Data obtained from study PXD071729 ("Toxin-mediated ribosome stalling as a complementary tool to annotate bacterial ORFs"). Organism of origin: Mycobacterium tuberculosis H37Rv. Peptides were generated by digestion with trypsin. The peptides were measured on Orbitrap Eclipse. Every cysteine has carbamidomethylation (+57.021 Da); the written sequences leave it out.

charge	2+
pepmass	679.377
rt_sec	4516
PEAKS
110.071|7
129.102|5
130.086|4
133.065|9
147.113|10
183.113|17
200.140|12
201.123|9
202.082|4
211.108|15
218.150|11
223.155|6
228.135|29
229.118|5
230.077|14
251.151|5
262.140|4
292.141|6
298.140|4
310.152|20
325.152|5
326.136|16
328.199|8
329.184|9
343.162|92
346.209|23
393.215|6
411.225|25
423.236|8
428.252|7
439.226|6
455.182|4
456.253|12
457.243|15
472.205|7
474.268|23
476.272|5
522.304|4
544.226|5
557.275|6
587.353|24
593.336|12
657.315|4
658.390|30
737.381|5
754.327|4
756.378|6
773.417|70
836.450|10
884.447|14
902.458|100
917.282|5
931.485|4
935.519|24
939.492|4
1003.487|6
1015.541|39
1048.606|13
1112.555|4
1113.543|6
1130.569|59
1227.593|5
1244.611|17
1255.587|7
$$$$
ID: ATHIVVW[Trp->Kynurenin]ATLDK (possible)
Neutral mass: 1356.739 Da
Annotation:
147.11	y1
262.14	y2
476.27	y4
737.38	y6
836.45	y7
935.52	y8
1048.61	y9
593.34	y10++
310.15	b3
423.24	b4
522.30	b5
129.10	y1-H2O
130.09	y1-NH3
292.14	b3-H2O
110.07	imm. H